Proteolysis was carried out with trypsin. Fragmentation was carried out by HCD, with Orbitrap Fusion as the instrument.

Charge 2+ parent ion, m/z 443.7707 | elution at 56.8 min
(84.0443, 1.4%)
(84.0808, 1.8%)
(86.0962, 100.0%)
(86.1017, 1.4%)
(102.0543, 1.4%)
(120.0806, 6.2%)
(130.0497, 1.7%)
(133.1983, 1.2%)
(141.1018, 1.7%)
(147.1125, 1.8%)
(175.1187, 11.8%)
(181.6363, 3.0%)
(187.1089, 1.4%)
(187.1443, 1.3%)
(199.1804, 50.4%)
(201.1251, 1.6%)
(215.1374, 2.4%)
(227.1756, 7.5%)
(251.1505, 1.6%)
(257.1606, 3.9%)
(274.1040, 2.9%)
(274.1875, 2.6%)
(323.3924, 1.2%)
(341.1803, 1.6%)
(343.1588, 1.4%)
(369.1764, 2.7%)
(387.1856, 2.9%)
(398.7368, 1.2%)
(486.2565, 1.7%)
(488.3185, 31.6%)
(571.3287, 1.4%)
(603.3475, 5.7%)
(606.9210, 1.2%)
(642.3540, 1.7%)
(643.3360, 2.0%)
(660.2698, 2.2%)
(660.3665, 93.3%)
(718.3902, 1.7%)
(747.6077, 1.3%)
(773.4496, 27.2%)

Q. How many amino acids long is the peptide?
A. Its length is 8 residues.

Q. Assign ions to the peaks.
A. 175.12 is y1; 274.19 is y2; 488.32 is y4; 603.35 is y5; 660.37 is y6; 773.45 is y7; 227.18 is b2; 257.16 is y2-NH3; 642.35 is y6-H2O; 643.34 is y6-NH3; 199.18 is a2; 187.14 is int. TL-CO; 215.14 is int. TL; 274.10 is int. GDT; 387.19 is int. LGDT; 86.10 is Imm-L/I

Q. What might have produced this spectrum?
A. LLGDTLVR - 0.99

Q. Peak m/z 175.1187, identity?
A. m/z 175.1187 is y1: the last residue (R), charge 1+.

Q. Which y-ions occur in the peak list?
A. y1, y2, y4, y5, y6 and y7.

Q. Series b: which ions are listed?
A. b2.